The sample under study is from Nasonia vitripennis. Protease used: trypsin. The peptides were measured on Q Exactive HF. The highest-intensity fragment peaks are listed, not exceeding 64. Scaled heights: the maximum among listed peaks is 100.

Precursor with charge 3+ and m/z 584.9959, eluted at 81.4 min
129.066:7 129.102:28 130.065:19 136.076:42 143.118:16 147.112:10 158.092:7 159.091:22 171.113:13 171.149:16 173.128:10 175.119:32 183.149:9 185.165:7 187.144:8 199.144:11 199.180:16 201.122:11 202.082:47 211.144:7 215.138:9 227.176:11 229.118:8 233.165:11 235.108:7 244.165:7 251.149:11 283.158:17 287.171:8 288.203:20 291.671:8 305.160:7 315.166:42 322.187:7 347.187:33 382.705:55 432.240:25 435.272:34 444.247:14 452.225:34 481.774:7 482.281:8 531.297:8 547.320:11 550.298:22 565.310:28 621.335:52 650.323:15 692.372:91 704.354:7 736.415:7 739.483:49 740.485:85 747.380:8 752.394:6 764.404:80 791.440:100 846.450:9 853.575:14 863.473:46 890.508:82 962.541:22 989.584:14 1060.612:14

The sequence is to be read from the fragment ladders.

With m/z 584.9959 and charge 3+, the precursor has a neutral mass of 1751.966 Da.

y-ion ladder, read starting at the C-terminus, from H2O plus a proton (19.018):
y1 175.119: +156.101 = R
y2 322.187: +147.068 = F
y3 435.272: +113.085 = L/I
y4 550.298: +115.026 = D
y5 621.335: +71.037 = A
y6 692.372: +71.037 = A
y7 791.440: +99.068 = V
y8 890.508: +99.068 = V
y9 989.584: +99.076 = V
y10 1060.612: +71.028 = A
The gap from the last y ion to the whole peptide (MH+) is 692.36, which corresponds to unidentified residues

b series, N-terminal residue first, counted from a proton (1.007):
b2 251.149: +250.142 = maybe H + L/I; order not shown
b4 452.225: +201.076 = maybe N + S; order not shown
b5 565.310: +113.085 = L/I
b7 764.404: +199.094 = maybe A + Q; order not shown
b8 863.473: +99.069 = V
b9 962.541: +99.068 = V

The complement of y 1060.612 lies 128.06 from b 565.310: Q

These steps get as far as [250.142][201.076]LQAVVVAADLFR, leaving the gaps open. Leu and Ile weigh the same, so both are written L.

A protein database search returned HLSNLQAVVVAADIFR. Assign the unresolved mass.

250.142: HL, 250.143 by calculation
201.076: SN, 201.075 by calculation
The whole peptide comes to 1751.968 Da, against 1751.966 measured.

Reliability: 0.99
Assignments: AV-CO internal 143.118; y1-NH3 158.092; AV internal 171.113; VV-CO internal 171.149; LS-CO internal 173.128; y1 175.119; VV internal 199.144; LS internal 201.122; SN internal 202.082; DI internal 229.118; b2 251.149; b5++ 283.158; y2-NH3 305.160; LSN internal 315.166; y2 322.187; b6++ 347.187; b7++ 382.705; b8++ 432.240; y3 435.272; b4 452.225; b9++ 481.774; y4 550.298; b5 565.310; y5 621.335; y6 692.372; b7-NH3 747.380; b7 764.404; y7 791.440; b8-NH3 846.450; b8 863.473; y8 890.508; b9 962.541; y9 989.584; y10 1060.612